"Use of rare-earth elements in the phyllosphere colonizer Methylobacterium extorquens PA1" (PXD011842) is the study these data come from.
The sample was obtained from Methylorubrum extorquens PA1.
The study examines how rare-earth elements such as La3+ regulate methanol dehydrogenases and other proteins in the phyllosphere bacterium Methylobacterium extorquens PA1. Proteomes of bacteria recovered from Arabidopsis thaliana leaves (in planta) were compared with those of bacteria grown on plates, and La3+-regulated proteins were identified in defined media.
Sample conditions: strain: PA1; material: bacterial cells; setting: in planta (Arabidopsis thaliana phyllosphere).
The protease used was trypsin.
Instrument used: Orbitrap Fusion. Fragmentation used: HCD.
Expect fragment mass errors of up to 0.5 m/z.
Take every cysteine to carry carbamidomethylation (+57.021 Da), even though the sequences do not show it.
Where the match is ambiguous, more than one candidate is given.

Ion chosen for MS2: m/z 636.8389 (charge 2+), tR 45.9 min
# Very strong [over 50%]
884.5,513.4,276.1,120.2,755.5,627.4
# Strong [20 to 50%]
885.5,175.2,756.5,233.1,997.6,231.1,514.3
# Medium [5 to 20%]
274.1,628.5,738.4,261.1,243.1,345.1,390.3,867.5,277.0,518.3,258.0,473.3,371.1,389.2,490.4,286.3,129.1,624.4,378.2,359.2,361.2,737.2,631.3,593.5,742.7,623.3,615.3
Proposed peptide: GAFLEQNPAAVR
Estimated confidence: 99%
Modifications: none; Formula: C56H89N17O17; Theoretical neutral mass: 1271.6622 Da; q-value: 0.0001; Residues whose order the peaks leave open: G1-A2, P8-A9
Ion assignments:
y1	175.2
y2	274.1
y3	345.1
y5	513.4
y6	627.4
y7	755.5
y7^2	378.2
y8	884.5
y9	997.6
b2	129.1
b3	276.1
b4	389.2
b5	518.3
y7-NH3	738.4
y8-NH3	867.5
a4	361.2
a5 or y9-H2O^2	490.4
immonium F	120.2
y5 iso1	514.3
y6 iso1	628.5
y7 iso1	756.5
y8 iso1	885.5